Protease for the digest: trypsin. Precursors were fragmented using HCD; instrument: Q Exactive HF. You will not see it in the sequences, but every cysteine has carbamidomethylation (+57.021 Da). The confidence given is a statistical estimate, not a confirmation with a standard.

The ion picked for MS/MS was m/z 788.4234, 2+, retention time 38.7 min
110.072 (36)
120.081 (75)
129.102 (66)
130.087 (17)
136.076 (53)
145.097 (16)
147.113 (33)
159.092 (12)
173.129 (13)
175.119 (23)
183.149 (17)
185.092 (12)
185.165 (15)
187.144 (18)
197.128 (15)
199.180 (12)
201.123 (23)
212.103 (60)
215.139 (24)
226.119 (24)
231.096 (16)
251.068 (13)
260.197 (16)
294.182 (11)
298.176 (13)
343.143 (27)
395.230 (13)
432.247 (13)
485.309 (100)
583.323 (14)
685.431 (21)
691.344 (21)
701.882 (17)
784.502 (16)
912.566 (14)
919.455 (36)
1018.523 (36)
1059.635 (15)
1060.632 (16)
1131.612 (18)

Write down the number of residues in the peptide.
Residues: 14.

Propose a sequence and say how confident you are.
{"LTTELVEVMQGVEK": "fairly high"}

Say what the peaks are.
y1	147.11
y4	432.25
y6	691.34
y8	919.46
y9	1018.52
y10	1131.61
b2	215.14
y1-H2O	129.10
y1-NH3	130.09
b2-H2O	197.13
b3-H2O	298.18
a2	187.14

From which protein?
Trifunctional enzyme subunit alpha, mitochondrial (pdam_00012738, A0A3M6TTN7, Pocillopora damicornis), residues 70 to 83; it is shared, with other genes numbering 1.

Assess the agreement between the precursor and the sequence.
The m/z calculates to 788.4186, so the error is +6.1 ppm.